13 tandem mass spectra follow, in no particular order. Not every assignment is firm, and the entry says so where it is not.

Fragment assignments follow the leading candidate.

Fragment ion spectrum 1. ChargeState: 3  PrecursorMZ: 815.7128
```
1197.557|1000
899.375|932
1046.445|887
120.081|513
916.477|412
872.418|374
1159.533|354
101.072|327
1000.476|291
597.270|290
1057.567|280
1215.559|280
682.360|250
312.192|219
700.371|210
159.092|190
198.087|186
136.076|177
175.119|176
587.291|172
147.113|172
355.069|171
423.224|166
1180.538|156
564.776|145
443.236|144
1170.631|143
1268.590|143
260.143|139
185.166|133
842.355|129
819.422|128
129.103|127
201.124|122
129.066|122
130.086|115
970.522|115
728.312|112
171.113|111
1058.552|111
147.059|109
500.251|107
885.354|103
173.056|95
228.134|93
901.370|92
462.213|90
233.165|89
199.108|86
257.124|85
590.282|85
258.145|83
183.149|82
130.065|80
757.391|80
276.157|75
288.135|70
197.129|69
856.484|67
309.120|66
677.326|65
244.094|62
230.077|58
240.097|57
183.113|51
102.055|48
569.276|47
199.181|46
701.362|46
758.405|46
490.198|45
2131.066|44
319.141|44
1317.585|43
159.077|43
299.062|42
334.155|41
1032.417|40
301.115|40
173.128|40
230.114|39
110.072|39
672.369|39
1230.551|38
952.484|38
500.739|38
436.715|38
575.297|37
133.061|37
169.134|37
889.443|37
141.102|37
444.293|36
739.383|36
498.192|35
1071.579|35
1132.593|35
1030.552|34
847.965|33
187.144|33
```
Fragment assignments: y1 147.113 | y2 276.157 | y3 423.224 | y4 597.270 | y5 728.312 | y6 842.355 | y7 899.375 | y8 1046.445 | y9 1159.533 | y11 1317.585 | b2 199.108 | b3 312.192 | b4 443.236 | b5 500.251 | b6 587.291 | b7 700.371 | b8 757.391 | b9 872.418 | b10 1000.476 | b12 1215.559 | y1-H2O 129.103 | y1-NH3 130.086 | y2-H2O 258.145 | b6-H2O 569.276 | b7-H2O 682.360 | b8-H2O 739.383 | b12-H2O 1197.557 | b13-H2O 1268.590 | a2 171.113 | int(SA) 159.077 | int(GD) 173.056 | int(SI-CO) 173.128 | int(SI-H2O) 183.113 | int(SI) 201.124 | int(DQ) 244.094 | int(QQ) 257.124 | int(GDQ) 301.115 | int(FGN) 319.141 | imm Q 101.072 | imm E 102.055 | imm F 120.081
Ranked matches:
  TPIMGSIGDQQSALFGNMC(pam)FEK: 90%

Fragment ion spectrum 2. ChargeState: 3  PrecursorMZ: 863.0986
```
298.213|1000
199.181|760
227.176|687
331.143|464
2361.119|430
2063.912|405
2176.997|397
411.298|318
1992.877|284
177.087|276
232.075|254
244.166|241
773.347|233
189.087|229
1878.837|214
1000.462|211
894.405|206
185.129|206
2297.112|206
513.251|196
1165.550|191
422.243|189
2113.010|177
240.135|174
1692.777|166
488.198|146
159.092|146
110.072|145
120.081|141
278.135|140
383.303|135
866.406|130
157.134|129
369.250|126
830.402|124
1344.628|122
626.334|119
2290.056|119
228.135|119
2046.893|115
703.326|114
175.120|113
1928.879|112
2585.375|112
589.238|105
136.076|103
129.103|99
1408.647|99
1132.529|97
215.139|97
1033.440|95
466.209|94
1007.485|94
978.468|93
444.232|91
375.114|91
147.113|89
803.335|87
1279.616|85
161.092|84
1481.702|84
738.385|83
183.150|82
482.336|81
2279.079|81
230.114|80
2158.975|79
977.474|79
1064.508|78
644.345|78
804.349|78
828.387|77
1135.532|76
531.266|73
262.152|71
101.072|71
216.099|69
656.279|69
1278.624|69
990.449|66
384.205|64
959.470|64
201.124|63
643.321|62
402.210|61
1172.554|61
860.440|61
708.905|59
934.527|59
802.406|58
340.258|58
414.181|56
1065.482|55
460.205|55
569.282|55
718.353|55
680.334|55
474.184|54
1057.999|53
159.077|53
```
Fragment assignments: y1 175.120 | y2 262.152 | y4 466.209 | y8 894.405 | y9 1007.485 | y13 1408.647 | y14(2+) 773.347 | y15 1692.777 | y17 1878.837 | y18 1992.877 | y19 2063.912 | y20 2176.997 | y22 2361.119 | b2 227.176 | b3 298.213 | b4 411.298 | y4-CH4SO 402.210 | y8-CH4SO 830.402 | y14-CH4SO 1481.702 | y18-CH4SO 1928.879 | y19-NH3 2046.893 | y20-CH4SO 2113.010 | y20-H2O 2158.975 | y22-CH4SO 2297.112 | y22-NH3(2+) 1172.554 | a2 199.181 | a4 383.303 | int(IA-CO) 157.134 | int(IA) 185.129 | int(ALLA) 369.250 | int(EFH) 414.181 | imm Q 101.072 | imm H 110.072 | imm F 120.081
Ranked matches:
  LIALLANGEFHSGEQLGET(fo)LGM(ox)SR: 50%

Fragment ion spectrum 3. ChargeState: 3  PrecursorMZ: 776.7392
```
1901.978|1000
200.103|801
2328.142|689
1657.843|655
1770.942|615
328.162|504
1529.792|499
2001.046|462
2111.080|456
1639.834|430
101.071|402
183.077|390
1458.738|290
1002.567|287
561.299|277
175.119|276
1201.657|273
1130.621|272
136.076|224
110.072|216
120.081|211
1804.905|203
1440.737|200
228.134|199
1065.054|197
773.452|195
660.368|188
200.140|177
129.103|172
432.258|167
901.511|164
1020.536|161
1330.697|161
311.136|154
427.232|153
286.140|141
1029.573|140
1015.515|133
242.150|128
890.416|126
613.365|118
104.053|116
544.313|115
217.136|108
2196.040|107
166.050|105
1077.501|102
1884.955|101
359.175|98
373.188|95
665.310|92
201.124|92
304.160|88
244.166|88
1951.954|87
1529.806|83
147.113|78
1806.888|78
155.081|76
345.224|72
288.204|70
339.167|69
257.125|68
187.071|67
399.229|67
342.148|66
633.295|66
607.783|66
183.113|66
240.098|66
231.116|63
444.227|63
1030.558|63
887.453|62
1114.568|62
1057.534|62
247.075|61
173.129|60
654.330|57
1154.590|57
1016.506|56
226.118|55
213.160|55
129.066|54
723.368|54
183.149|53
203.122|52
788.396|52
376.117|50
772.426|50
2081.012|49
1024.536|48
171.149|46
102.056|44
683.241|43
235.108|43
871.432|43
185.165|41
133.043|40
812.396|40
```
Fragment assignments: y1 175.119 | y2 304.160 | y3 432.258 | y4 561.299 | y5 660.368 | y6 773.452 | y7 901.511 | y8 1029.573 | y9 1130.621 | y10 1201.657 | y11 1330.697 | y13 1529.792 | y14 1657.843 | y15 1770.942 | y16 1901.978 | y17 2001.046 | y18(2+) 1065.054 | b2 200.103 | b3 328.162 | b4 427.232 | y12-H2O 1440.737 | y14-H2O 1639.834 | y16-NH3 1884.955 | y18-H2O 2111.080 | b2-NH3 183.077 | b3-NH3 311.136 | b6-NH3 654.330 | int(LV-CO) 185.165 | int(QV-CO) 200.140 | int(VM-CO) 203.122 | int(LV) 213.160 | int(QV) 228.134 | int(VM) 231.116 | int(LQ) 242.150 | int(QQ) 257.125 | int(QVM) 359.175 | int(MLQ) 373.188 | int(MLQA) 444.227 | imm Q 101.071 | imm E 102.056 | imm M 104.053
Ranked matches:
  AQQVMLQAQEATQQLVEKER: 99%

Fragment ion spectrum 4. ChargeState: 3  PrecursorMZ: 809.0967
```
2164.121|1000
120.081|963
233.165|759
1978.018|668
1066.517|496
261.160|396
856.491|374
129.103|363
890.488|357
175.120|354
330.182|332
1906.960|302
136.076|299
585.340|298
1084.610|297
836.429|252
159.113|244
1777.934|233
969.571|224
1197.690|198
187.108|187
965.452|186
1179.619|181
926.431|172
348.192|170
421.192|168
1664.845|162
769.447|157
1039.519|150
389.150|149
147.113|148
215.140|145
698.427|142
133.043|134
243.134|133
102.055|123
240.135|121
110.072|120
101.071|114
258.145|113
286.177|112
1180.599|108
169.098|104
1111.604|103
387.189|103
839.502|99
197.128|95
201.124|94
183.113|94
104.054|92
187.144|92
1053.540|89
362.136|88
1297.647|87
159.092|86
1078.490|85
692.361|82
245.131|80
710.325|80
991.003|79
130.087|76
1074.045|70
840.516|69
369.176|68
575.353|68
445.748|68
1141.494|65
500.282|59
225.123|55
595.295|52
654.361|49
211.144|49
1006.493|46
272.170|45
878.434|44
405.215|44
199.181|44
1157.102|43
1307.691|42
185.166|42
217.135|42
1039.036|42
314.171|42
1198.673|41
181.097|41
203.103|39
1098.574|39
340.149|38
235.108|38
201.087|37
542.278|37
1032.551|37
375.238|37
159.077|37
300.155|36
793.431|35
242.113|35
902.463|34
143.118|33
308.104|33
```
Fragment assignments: y1 175.120 | y3 375.238 | y5 575.353 | y7 836.429 | y9 1066.517 | y10 1179.619 | y11 1307.691 | y11(2+) 654.361 | y14 1664.845 | y15 1777.934 | y16 1906.960 | y17 1978.018 | y18(2+) 1039.036 | y19 2164.121 | b2 261.160 | b3 348.192 | y19-NH3(2+) 1074.045 | b3-H2O 330.182 | b5-H2O 500.282 | a2 233.165 | int(SV-CO) 159.113 | int(SV-H2O) 169.098 | int(SL-H2O) 183.113 | int(SV) 187.108 | int(LT-CO) 187.144 | int(LT-H2O) 197.128 | int(AE) 201.087 | int(SL) 201.124 | int(LT) 215.140 | int(EI-H2O) 225.123 | int(FS) 235.108 | int(SVA-H2O) 240.135 | int(EI) 243.134 | int(SVA) 258.145 | int(VAE) 300.155 | int(AEI) 314.171 | int(SVAE) 387.189 | int(FSVA) 405.215 | imm E 102.055 | imm F 120.081 | imm C(cam) 133.043
Ranked matches:
  LFSVAEIELDKLTEC(cam)TSLSLR as its M+1 isotope: 99%

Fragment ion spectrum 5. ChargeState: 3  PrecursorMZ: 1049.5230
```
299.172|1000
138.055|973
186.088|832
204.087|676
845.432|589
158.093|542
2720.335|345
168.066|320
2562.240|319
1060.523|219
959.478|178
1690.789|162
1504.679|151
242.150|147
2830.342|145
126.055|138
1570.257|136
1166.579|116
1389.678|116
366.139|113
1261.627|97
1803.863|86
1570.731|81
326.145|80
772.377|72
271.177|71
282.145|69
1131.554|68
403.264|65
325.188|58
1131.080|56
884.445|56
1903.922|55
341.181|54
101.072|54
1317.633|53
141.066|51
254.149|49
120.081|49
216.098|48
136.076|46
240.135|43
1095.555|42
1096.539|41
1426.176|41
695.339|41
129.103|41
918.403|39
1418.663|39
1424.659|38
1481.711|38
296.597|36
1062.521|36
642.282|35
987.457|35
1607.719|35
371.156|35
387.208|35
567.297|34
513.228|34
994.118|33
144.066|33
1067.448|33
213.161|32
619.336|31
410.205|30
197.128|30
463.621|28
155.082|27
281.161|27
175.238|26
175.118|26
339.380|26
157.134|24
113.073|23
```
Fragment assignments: y4 403.264 | y6 619.336 | y8 845.432 | y9 959.478 | y10 1060.523 | y13 1389.678 | y13(2+) 695.339 | y16 1690.789 | y17 1803.863 | y20(2+) 1095.555 | y21(2+) 1131.080 | y22(2+) 1166.579 | y24 2562.240 | y26 2720.335 | b2 186.088 | b3 299.172 | y1-H2O 129.103 | y27-H2O 2830.342 | b3-H2O 281.161 | b3-NH3 282.145 | b4-NH3 410.205 | b6-H2O 567.297 | a2 158.093 | a3 271.177 | int(QS) 216.098 | int(IQ) 242.150 | imm Q 101.072
Ranked matches:
  NAIQSATEAAC(pam)LVLSVDETVTNPESEAGKK: 70%

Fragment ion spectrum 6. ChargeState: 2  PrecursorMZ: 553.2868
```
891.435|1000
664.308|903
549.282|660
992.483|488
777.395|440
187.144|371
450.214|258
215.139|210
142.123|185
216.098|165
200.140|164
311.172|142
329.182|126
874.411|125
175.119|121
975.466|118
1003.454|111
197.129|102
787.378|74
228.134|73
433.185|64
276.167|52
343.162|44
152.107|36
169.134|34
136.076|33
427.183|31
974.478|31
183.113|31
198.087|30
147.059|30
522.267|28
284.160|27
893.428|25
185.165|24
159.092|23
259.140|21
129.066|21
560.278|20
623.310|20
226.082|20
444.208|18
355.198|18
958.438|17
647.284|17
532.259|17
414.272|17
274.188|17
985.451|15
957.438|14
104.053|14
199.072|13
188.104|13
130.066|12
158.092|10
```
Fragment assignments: y1 175.119 | y2 276.167 | y3 450.214 | y4 549.282 | y5 664.308 | y6 777.395 | y7 891.435 | y8 992.483 | b2 215.139 | b3 329.182 | y1-NH3 158.092 | y2-NH3 259.140 | y3-NH3 433.185 | y4-NH3 532.259 | y5-NH3 647.284 | y7-NH3 874.411 | y8-H2O 974.478 | y8-NH3 975.466 | b2-H2O 197.129 | b3-H2O 311.172 | a2 187.144 | int(TN-CO) 188.104 | int(TN-H2O) 198.087 | int(NL-CO) 200.140 | int(TN) 216.098 | int(NL) 228.134 | int(NLD) 343.162 | int(TNLD) 444.208
Ranked matches:
  ITNLDVC(pam)TR: 90%

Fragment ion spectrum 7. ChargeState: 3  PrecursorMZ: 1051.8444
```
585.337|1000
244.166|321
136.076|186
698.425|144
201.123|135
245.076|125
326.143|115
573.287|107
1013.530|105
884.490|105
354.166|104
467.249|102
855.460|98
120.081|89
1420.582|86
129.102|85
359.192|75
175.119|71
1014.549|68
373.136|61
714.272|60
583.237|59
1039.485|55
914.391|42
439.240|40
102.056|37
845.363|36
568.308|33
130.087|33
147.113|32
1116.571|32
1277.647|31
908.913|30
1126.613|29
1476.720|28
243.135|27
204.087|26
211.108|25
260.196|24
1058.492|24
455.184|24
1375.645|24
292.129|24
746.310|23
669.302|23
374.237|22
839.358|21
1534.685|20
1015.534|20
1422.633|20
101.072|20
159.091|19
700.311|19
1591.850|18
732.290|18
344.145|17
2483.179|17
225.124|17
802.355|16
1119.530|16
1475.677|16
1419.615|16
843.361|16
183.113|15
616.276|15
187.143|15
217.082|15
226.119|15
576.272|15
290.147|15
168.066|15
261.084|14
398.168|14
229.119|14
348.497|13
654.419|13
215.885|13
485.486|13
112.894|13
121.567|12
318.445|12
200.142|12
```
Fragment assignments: y1 147.113 | y2 260.196 | y3 374.237 | y5 585.337 | y6 698.425 | y7 884.490 | y8 1013.530 | y9 1126.613 | b2 229.119 | b3 344.145 | b6 732.290 | b7 845.363 | b9 1058.492 | y1-H2O 129.102 | y1-NH3 130.087 | y5-NH3 568.308 | b2-H2O 211.108 | b4-H2O 455.184 | b5-H2O 583.237 | b6-H2O 714.272 | a1 102.056 | a2 201.123 | int(DE-CO) 217.082 | int(IE-H2O) 225.124 | int(IE) 243.135 | int(DE) 245.076 | int(PNN) 326.143 | int(DEQ) 373.136 | int(SYF) 398.168 | imm Q 101.072 | imm F 120.081 | imm Y 136.076 | imm W 159.091
Ranked matches:
  EVDEQMLNVQNKN(deam)SSYFIEWIPNNIK: 35%
  EVDEQMLNVQN(deam)KNSSYFIEWIPNNIK: 35%
  EVDEQMLN(deam)VQNKNSSYFIEWIPNNIK: 10%
  EVDEQMLNVQ(deam)NKNSSYFIEWIPNNIK: 5%

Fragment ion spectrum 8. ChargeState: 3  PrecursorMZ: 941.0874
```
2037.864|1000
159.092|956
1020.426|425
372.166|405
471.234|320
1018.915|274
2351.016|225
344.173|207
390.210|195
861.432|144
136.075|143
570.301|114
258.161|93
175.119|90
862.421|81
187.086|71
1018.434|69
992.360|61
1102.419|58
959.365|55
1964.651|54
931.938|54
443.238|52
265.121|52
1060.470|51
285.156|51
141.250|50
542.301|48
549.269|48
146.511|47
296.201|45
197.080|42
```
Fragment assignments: y1 175.119 | y4 390.210 | y8 959.365 | y9 1102.419 | y18 2037.864 | y21 2351.016 | b4 372.166 | b5 471.234 | b6 570.301 | b18(2+) 931.938 | a4 344.173 | a5 443.238 | imm Y 136.075 | imm W 159.092
Ranked matches:
  GGAWVVVDPSINHC(cam)GAVE(me)MYC(cam)DGSAR: 35%

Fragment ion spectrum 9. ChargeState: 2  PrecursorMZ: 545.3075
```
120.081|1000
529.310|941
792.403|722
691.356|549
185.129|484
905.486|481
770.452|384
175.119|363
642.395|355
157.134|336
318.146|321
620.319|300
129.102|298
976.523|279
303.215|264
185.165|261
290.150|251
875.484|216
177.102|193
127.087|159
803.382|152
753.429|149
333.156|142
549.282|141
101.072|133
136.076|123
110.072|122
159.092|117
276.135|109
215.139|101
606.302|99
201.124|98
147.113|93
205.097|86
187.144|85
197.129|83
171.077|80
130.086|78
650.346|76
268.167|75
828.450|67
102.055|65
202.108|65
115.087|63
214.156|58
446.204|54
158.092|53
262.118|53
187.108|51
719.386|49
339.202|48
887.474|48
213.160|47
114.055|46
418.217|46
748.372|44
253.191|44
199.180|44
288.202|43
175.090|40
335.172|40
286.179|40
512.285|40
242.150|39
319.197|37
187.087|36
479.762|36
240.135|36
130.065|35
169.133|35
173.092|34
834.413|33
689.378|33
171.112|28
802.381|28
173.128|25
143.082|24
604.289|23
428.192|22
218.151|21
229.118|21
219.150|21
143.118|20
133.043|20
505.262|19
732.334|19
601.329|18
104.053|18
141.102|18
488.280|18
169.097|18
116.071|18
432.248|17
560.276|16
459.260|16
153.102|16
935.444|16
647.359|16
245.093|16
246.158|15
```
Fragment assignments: y1 175.119 | y2 288.202 | y4 549.282 | y5 620.319 | y6 691.356 | y7 792.403 | y8 905.486 | y9 976.523 | b2 185.129 | y1-NH3 158.092 | y8-H2O 887.474 | y9-H2O(2+) 479.762 | a2 157.134 | int(ALT-H2O) 268.167 | int(ALT) 286.179 | int(AC(cam)TL) 446.204 | imm C(cam) 133.043
Ranked matches:
  IALTAAC(cam)TLR: 99%

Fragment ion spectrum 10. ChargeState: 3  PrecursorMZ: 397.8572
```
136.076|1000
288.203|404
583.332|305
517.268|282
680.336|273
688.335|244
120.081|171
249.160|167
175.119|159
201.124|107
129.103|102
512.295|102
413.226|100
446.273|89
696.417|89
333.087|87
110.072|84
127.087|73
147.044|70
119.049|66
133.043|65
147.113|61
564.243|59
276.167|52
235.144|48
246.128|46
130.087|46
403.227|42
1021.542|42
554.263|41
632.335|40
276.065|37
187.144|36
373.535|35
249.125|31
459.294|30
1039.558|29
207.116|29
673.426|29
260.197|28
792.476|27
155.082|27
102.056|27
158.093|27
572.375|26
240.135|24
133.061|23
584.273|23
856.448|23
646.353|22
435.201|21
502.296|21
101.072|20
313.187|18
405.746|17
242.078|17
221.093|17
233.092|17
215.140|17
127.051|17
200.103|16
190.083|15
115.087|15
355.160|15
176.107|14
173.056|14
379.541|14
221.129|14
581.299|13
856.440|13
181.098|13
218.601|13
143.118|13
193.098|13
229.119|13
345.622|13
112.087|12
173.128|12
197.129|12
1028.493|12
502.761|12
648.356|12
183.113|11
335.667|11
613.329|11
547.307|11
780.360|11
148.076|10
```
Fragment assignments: y1 175.119 | y2 276.167 | y3 413.226 | y3(2+) 207.116 | y4 512.295 | y5 583.332 | y6 696.417 | y7 856.448 | y9 1028.493 | b2 221.093 | y1-NH3 158.093 | a2 193.098 | int(GDC(cam)) 333.087 | imm H 110.072 | imm R-NH3 112.087 | imm C(cam) 133.043 | imm Y 136.076
Ranked matches:
  YGDC(cam)IAVHTR: 99%

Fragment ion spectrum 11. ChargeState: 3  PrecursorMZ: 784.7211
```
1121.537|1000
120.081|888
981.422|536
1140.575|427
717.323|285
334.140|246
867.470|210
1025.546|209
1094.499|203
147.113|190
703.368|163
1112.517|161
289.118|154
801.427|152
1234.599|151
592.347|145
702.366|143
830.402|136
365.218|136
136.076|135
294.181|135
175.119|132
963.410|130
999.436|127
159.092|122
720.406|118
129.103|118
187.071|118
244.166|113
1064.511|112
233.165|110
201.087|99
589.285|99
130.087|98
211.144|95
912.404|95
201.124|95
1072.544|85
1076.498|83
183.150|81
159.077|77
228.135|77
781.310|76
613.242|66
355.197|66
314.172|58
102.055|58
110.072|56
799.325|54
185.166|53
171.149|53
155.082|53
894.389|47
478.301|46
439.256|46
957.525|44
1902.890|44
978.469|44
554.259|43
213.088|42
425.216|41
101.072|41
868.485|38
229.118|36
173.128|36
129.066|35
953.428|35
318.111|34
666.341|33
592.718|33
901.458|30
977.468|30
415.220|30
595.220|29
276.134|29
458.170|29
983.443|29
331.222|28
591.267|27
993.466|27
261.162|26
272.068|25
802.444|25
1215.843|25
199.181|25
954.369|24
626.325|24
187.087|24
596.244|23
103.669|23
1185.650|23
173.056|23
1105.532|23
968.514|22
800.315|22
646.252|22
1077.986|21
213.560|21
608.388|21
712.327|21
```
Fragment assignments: y1 147.113 | y2 294.181 | y3 365.218 | y4 478.301 | y5 592.347 | y6 720.406 | y7 867.470 | y8 968.514 | y9 1025.546 | y10 1140.575 | b5 613.242 | b6 799.325 | b7 912.404 | b8 999.436 | b9 1112.517 | y1-H2O 129.103 | y1-NH3 130.087 | y6-NH3 703.368 | b2-H2O 272.068 | b4-H2O 458.170 | b5-H2O 595.220 | b6-H2O 781.310 | b7-H2O 894.389 | b8-H2O 981.422 | b9-H2O 1094.499 | a1 102.055 | int(GT) 159.077 | int(DG) 173.056 | int(LS-CO) 173.128 | int(LS) 201.124 | int(NL) 228.135 | int(FQ) 276.134 | int(SLVD) 415.220 | imm Q 101.072 | imm H 110.072 | imm F 120.081 | imm W 159.092
Ranked matches:
  EC(cam)SVHWLSLVDGTFQNLAFK as its M+1 isotope: 99%

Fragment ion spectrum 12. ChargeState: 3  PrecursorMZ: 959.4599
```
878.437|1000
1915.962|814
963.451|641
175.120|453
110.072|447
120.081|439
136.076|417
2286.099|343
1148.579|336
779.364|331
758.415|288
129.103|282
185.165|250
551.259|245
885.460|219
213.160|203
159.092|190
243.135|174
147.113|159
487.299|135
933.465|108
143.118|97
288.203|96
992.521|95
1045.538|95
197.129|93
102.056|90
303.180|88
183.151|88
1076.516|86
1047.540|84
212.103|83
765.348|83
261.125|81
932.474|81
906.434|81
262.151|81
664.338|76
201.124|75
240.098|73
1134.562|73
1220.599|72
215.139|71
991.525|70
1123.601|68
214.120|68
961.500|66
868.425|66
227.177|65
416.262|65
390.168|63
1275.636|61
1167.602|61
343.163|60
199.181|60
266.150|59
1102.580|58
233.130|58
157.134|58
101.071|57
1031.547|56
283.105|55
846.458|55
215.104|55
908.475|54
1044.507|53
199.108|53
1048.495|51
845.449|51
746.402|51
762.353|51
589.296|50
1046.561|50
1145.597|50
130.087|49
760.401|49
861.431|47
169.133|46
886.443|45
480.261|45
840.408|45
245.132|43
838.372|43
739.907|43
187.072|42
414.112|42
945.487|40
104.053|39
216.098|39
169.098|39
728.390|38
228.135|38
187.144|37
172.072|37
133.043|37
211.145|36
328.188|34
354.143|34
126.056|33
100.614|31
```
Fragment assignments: y1 175.120 | y2 288.203 | y3 416.262 | y4 487.299 | y6 746.402 | y7 906.434 | y8 963.451 | y9 1076.516 | b8 885.460 | b10 1145.597 | b8-NH3 868.425 | int(GDLG) 343.163 | int(PYE) 390.168 | imm Q 101.071 | imm E 102.056 | imm F 120.081 | imm C(cam) 133.043 | imm Y 136.076 | imm W 159.092
Ranked matches:
  FGPLGWNIPYEYTSGDLGC(cam)C(cam)VAQIR as its M+3 isotope: 90%

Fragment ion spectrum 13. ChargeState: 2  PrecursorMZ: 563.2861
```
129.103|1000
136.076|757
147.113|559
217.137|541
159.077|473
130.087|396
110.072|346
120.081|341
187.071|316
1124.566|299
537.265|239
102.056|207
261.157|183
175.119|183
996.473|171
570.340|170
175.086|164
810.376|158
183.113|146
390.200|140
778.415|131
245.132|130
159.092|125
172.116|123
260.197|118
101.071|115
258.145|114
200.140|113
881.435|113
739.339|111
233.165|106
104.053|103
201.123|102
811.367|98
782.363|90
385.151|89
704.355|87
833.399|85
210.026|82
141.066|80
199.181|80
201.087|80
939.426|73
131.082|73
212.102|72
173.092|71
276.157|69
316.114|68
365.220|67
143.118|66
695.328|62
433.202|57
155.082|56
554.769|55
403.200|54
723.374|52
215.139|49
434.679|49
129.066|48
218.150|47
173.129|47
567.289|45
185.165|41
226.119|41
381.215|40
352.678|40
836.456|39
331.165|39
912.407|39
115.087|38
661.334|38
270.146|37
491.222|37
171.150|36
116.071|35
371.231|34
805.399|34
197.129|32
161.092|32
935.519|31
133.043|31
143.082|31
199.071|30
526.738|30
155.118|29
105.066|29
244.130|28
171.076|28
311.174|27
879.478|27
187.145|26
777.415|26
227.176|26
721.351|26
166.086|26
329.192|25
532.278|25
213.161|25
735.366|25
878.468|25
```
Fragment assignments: y1 147.113 | y2 261.157 | y4 433.202 | y5 532.278 | y6 695.328 | y7 782.363 | y8 881.435 | b2 245.132 | y1-H2O 129.103 | y1-NH3 130.087 | y2-NH3 244.130 | a2 217.137 | prec-NH3(2+) 554.769 | imm M 104.053 | imm Y 136.076
Ranked matches:
  MIVSYVGN(deam)NK: 80%
  MIVSYVGNN(deam)K: 10%
The peaks do not settle the modification site.

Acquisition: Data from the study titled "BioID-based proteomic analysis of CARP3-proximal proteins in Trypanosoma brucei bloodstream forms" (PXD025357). Species: Trypanosoma brucei. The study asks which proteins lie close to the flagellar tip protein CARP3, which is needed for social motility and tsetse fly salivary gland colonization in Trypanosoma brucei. The digesting enzyme was trypsin. Acquisition was done on Q Exactive. The peak lists were processed by MaxQuant, which moves fragments of known charge to their 1+ m/z.